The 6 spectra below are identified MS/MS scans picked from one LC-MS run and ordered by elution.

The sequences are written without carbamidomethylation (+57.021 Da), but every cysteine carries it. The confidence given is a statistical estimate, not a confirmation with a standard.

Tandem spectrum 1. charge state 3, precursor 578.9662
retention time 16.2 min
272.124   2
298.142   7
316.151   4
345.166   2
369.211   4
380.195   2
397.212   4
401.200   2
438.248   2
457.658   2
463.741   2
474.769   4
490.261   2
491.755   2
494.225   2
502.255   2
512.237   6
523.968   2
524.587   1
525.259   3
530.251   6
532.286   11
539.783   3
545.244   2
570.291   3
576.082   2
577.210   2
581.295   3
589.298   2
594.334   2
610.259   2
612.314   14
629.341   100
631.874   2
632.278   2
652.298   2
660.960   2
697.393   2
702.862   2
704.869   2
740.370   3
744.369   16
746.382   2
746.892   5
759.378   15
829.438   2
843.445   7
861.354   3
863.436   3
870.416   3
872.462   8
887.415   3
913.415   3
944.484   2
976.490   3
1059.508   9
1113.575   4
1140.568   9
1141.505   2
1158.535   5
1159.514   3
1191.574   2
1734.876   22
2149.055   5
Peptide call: DKSKEFQLFSSPHGK
Confidence in the match: fairly high, 90%
PTMs: none; Elemental formula: C78H119N21O24; Cleavages seen: 6 of 14; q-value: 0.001; Species: Homo sapiens; Order not fixed by the main ion series: D1-K2, K4-Q7, P12-K15
Peak identities:
272.124   2 [?]
298.142   7 [y6-NH3²⁺]
316.151   4 [?]
345.166   2 [?]
369.211   4 [?]
380.195   2 [y7²⁺]
397.212   4 [?]
401.200   2 [?]
438.248   2 [y4]
457.658   2 [?]
463.741   2 [?]
474.769   4 [?]
490.261   2 [?]
491.755   2 [y9-H2O²⁺]
494.225   2 [?]
502.255   2 [?]
512.237   6 [?]
523.968   2 [?]
524.587   1 [?]
525.259   3 [?]
530.251   6 [?]
532.286   11 [?]
539.783   3 [?]
545.244   2 [?]
570.291   3 [b5-H2O]
576.082   2 [?]
577.210   2 [?]
581.295   3 [?]
589.298   2 [?]
594.334   2 [?]
610.259   2 [?]
612.314   14 [y6]
629.341   100 [?]
631.874   2 [?]
632.278   2 [?]
652.298   2 [?]
660.960   2 [?]
697.393   2 [?]
702.862   2 [y12²⁺]
704.869   2 [?]
740.370   3 [?]
744.369   16 [?]
746.382   2 [y13²⁺]
746.892   5 [?]
759.378   15 [y7]
829.438   2 [?]
843.445   7 [?]
861.354   3 [?]
863.436   3 [b7]
870.416   3 [?]
872.462   8 [y8]
887.415   3 [?]
913.415   3 [?]
944.484   2 [?]
976.490   3 [?]
1059.508   9 [?]
1113.575   4 [?]
1140.568   9 [?]
1141.505   2 [?]
1158.535   5 [?]
1159.514   3 [?]
1191.574   2 [?]
1734.876   22 [prec]
2149.055   5 [?]
Probably mixed in: VDTVDPPYPR, 2+, precursor 579.79. Ions: 316.151 b3 | 532.286 y4 | 629.341 y5 | 744.369 y6 | 887.415 b8 | 944.484 y8 | 1059.508 y9

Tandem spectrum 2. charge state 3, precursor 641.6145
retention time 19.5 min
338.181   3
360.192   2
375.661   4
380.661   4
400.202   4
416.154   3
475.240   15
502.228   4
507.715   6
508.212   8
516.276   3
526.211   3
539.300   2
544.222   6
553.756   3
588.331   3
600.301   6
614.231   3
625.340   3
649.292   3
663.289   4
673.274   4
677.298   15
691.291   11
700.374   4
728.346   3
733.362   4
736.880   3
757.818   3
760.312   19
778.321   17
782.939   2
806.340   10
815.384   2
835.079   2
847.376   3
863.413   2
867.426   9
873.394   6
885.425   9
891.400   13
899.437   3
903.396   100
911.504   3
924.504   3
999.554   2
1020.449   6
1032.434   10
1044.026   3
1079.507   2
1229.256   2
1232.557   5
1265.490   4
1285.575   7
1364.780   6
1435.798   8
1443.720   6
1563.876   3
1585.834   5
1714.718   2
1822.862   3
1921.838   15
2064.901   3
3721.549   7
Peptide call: AHYDGFSLEPESDHYR
Confidence in the match: high, 99%
PTMs: none; Elemental formula: C85H115N23O29; Cleavages seen: 10 of 15; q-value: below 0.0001; Species: Homo sapiens; Order not fixed by the main ion series: A1-H2, Y3-G5, S12-D13, Y15-R16
Peak identities:
338.181   3 [y2]
360.192   2 [?]
375.661   4 [?]
380.661   4 [b7-H2O²⁺]
400.202   4 [?]
416.154   3 [int(HYD)]
475.240   15 [y3]
502.228   4 [?]
507.715   6 [y8-H2O²⁺]
508.212   8 [y8-NH3²⁺]
516.276   3 [?]
526.211   3 [b5-H2O]
539.300   2 [?]
544.222   6 [b5]
553.756   3 [?]
588.331   3 [?]
600.301   6 [?]
614.231   3 [?]
625.340   3 [?]
649.292   3 [?]
663.289   4 [a6]
673.274   4 [b6-H2O]
677.298   15 [y5]
691.291   11 [b6]
700.374   4 [?]
728.346   3 [?]
733.362   4 [?]
736.880   3 [?]
757.818   3 [?]
760.312   19 [b7-H2O]
778.321   17 [b7]
782.939   2 [?]
806.340   10 [y6]
815.384   2 [?]
835.079   2 [?]
847.376   3 [?]
863.413   2 [?]
867.426   9 [?]
873.394   6 [b8-H2O]
885.425   9 [?]
891.400   13 [b8]
899.437   3 [?]
903.396   100 [y7]
911.504   3 [?]
924.504   3 [?]
999.554   2 [?]
1020.449   6 [b9]
1032.434   10 [y8]
1044.026   3 [?]
1079.507   2 [?]
1229.256   2 [?]
1232.557   5 [y10]
1265.490   4 [?]
1285.575   7 [?]
1364.780   6 [?]
1435.798   8 [?]
1443.720   6 [?]
1563.876   3 [?]
1585.834   5 [?]
1714.718   2 [y14]
1822.862   3 [?]
1921.838   15 [?]
2064.901   3 [?]
3721.549   7 [?]

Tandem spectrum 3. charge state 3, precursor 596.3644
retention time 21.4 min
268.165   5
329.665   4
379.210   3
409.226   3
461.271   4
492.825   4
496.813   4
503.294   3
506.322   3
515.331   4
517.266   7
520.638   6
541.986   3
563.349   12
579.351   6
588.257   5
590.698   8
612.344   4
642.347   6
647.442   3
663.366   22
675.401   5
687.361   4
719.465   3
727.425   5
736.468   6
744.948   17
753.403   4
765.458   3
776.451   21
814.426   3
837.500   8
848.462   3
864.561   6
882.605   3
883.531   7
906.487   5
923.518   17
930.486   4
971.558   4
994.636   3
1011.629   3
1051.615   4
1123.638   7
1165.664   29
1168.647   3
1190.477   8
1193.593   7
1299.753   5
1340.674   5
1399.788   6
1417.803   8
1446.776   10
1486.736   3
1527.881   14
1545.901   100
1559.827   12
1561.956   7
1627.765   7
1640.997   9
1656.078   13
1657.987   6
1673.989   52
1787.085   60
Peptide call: LKGPLLNKFLTTAKDK
Confidence in the match: high, 99%
PTMs: none; Elemental formula: C83H143N21O22; Cleavages seen: 9 of 15; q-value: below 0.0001; Species: Homo sapiens; Order not fixed by the main ion series: P4-L6, A13-K16
Peak identities:
268.165   5 [int(GPL)]
329.665   4 [?]
379.210   3 [?]
409.226   3 [?]
461.271   4 [y4]
492.825   4 [?]
496.813   4 [?]
503.294   3 [int(LNKF)]
506.322   3 [b9²⁺]
515.331   4 [?]
517.266   7 [?]
520.638   6 [?]
541.986   3 [?]
563.349   12 [?]
579.351   6 [?]
588.257   5 [?]
590.698   8 [?]
612.344   4 [?]
642.347   6 [?]
647.442   3 [?]
663.366   22 [y6]
675.401   5 [?]
687.361   4 [?]
719.465   3 [?]
727.425   5 [?]
736.468   6 [b7]
744.948   17 [y13²⁺]
753.403   4 [?]
765.458   3 [?]
776.451   21 [y7]
814.426   3 [?]
837.500   8 [y15²⁺]
848.462   3 [?]
864.561   6 [b8]
882.605   3 [?]
883.531   7 [?]
906.487   5 [y8-NH3]
923.518   17 [y8]
930.486   4 [?]
971.558   4 [?]
994.636   3 [?]
1011.629   3 [b9]
1051.615   4 [y9]
1123.638   7 [?]
1165.664   29 [y10]
1168.647   3 [?]
1190.477   8 [?]
1193.593   7 [?]
1299.753   5 [?]
1340.674   5 [?]
1399.788   6 [?]
1417.803   8 [?]
1446.776   10 [?]
1486.736   3 [?]
1527.881   14 [y14-H2O]
1545.901   100 [y14]
1559.827   12 [?]
1561.956   7 [?]
1627.765   7 [?]
1640.997   9 [?]
1656.078   13 [?]
1657.987   6 [?]
1673.989   52 [y15]
1787.085   60 [prec]

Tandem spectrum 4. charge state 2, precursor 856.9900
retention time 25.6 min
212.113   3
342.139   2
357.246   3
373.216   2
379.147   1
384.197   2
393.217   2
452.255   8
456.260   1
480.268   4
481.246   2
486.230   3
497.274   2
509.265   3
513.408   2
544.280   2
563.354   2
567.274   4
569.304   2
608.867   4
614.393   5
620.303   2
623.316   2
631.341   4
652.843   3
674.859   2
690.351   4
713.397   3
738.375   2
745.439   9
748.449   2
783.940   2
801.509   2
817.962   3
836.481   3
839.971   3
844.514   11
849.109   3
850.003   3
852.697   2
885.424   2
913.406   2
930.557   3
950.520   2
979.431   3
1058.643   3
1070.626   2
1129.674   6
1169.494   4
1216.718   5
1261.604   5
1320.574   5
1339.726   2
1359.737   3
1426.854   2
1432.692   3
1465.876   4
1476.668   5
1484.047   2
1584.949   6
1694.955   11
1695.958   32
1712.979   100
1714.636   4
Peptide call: QTGPISATLVMTRPIK
Confidence in the match: high, 99%
PTMs: none; Elemental formula: C75H133N21O22S; Cleavages seen: 9 of 15; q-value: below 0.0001; Species: Homo sapiens; Order not fixed by the main ion series: Q1-G3, P4-I5, T8-L9, T12-R13, P14-I15
Peak identities:
212.113   3 [?]
342.139   2 [?]
357.246   3 [y3]
373.216   2 [?]
379.147   1 [?]
384.197   2 [?]
393.217   2 [?]
452.255   8 [?]
456.260   1 [?]
480.268   4 [?]
481.246   2 [?]
486.230   3 [?]
497.274   2 [b5]
509.265   3 [?]
513.408   2 [?]
544.280   2 [?]
563.354   2 [?]
567.274   4 [b6-NH3]
569.304   2 [?]
608.867   4 [y11²⁺]
614.393   5 [y5]
620.303   2 [?]
623.316   2 [?]
631.341   4 [?]
652.843   3 [?]
674.859   2 [?]
690.351   4 [?]
713.397   3 [?]
738.375   2 [b8-H2O]
745.439   9 [y6]
748.449   2 [?]
783.940   2 [b15²⁺]
801.509   2 [?]
817.962   3 [?]
836.481   3 [?]
839.971   3 [?]
844.514   11 [y7]
849.109   3 [?]
850.003   3 [?]
852.697   2 [?]
885.424   2 [?]
913.406   2 [?]
930.557   3 [?]
950.520   2 [b10-H2O]
979.431   3 [?]
1058.643   3 [y9]
1070.626   2 [?]
1129.674   6 [y10]
1169.494   4 [?]
1216.718   5 [y11]
1261.604   5 [?]
1320.574   5 [?]
1339.726   2 [b13-NH3]
1359.737   3 [?]
1426.854   2 [y13]
1432.692   3 [?]
1465.876   4 [y14-H2O]
1476.668   5 [?]
1484.047   2 [?]
1584.949   6 [?]
1694.955   11 [?]
1695.958   32 [?]
1712.979   100 [prec]
1714.636   4 [?]

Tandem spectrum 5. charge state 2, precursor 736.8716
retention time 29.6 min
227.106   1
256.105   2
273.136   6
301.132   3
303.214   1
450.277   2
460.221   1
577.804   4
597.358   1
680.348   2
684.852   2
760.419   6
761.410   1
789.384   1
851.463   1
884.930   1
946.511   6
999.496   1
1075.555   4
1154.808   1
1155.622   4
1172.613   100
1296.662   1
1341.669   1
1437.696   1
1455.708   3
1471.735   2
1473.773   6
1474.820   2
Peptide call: NWPESVYFFKR
Confidence in the match: high, 99%
PTMs: none; Elemental formula: C72H97N17O17; Cleavages seen: 7 of 10; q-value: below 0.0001; Species: Homo sapiens; Order not fixed by the main ion series: N1-W2, S5-V6, K10-R11
Peak identities:
227.106   1 [?]
256.105   2 [?]
273.136   6 [a2]
301.132   3 [b2]
303.214   1 [y2]
450.277   2 [y3]
460.221   1 [?]
577.804   4 [y9-H2O²⁺]
597.358   1 [y4]
680.348   2 [?]
684.852   2 [?]
760.419   6 [y5]
761.410   1 [?]
789.384   1 [?]
851.463   1 [?]
884.930   1 [?]
946.511   6 [y7]
999.496   1 [?]
1075.555   4 [y8]
1154.808   1 [?]
1155.622   4 [?]
1172.613   100 [y9]
1296.662   1 [?]
1341.669   1 [y10-NH3]
1437.696   1 [?]
1455.708   3 [?]
1471.735   2 [?]
1473.773   6 [?]
1474.820   2 [?]

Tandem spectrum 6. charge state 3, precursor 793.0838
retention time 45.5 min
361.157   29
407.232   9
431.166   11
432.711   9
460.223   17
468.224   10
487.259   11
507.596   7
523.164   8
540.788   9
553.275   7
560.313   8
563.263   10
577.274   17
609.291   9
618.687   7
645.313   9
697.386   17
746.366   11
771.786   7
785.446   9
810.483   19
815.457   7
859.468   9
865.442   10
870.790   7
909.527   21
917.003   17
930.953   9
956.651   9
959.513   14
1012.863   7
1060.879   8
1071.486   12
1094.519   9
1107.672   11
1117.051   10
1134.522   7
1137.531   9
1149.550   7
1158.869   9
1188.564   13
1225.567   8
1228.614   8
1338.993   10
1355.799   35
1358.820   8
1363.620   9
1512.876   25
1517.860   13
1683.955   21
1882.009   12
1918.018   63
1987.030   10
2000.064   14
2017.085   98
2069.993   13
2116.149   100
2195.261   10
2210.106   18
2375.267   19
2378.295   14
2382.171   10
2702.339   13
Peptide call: NM(ox)VVSFGDGVTFVVVLHQVWK
Confidence in the match: fairly high, 90%
PTMs: oxidation on M2; Elemental formula: C111H169N27O29S; Cleavages seen: 9 of 20; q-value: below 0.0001; Species: Homo sapiens; Order not fixed by the main ion series: N1-M2, S5-F6, G7-V10, T11-F12, V15-L16, Q18-K21
Peak identities:
361.157   29 [b3]
407.232   9 [?]
431.166   11 [?]
432.711   9 [?]
460.223   17 [b4]
468.224   10 [?]
487.259   11 [?]
507.596   7 [?]
523.164   8 [?]
540.788   9 [?]
553.275   7 [?]
560.313   8 [y4]
563.263   10 [?]
577.274   17 [?]
609.291   9 [?]
618.687   7 [?]
645.313   9 [?]
697.386   17 [y5]
746.366   11 [?]
771.786   7 [?]
785.446   9 [?]
810.483   19 [?]
815.457   7 [?]
859.468   9 [?]
865.442   10 [?]
870.790   7 [?]
909.527   21 [y7]
917.003   17 [?]
930.953   9 [?]
956.651   9 [?]
959.513   14 [y17²⁺]
1012.863   7 [?]
1060.879   8 [?]
1071.486   12 [?]
1094.519   9 [?]
1107.672   11 [y9]
1117.051   10 [?]
1134.522   7 [?]
1137.531   9 [?]
1149.550   7 [?]
1158.869   9 [?]
1188.564   13 [?]
1225.567   8 [?]
1228.614   8 [?]
1338.993   10 [?]
1355.799   35 [y11]
1358.820   8 [?]
1363.620   9 [?]
1512.876   25 [?]
1517.860   13 [?]
1683.955   21 [y15]
1882.009   12 [?]
1918.018   63 [y17]
1987.030   10 [?]
2000.064   14 [y18-NH3]
2017.085   98 [y18]
2069.993   13 [?]
2116.149   100 [y19]
2195.261   10 [?]
2210.106   18 [?]
2375.267   19 [?]
2378.295   14 [?]
2382.171   10 [?]
2702.339   13 [?]

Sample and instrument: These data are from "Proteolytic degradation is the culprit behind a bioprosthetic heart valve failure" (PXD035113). The specimen is from Homo sapiens. Proteins were subjected to digestion with trypsin. Spectra were acquired on maXis.